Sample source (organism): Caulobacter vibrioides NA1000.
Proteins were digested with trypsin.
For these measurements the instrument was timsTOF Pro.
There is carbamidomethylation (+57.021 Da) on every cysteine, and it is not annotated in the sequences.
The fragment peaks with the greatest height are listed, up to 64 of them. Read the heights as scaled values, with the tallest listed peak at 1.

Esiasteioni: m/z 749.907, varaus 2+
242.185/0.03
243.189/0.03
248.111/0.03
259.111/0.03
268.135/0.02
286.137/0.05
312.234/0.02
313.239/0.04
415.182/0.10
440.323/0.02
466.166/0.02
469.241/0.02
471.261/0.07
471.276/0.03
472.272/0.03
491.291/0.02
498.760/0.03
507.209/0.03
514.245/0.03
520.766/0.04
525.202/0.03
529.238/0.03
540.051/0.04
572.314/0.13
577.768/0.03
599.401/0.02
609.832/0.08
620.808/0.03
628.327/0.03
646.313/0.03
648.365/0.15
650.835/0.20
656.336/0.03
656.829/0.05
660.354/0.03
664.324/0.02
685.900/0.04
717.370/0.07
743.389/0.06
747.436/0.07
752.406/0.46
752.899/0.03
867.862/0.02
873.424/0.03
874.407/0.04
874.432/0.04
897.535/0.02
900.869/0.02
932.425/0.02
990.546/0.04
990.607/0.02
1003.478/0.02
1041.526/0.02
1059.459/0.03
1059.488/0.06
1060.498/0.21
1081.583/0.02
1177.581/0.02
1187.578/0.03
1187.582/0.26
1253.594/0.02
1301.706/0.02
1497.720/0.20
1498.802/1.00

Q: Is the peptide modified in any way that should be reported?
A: No, nothing to report.

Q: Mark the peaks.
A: precursor at 1498.80, y10 at 1187.58, y11++ at 650.84, y5 at 572.31, y4 at 471.26, y9 at 1059.49, y7 at 873.42, b3 at 312.23, b4 at 440.32

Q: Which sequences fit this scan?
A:
1. VVIKGEWDTPAQR	very high, 99%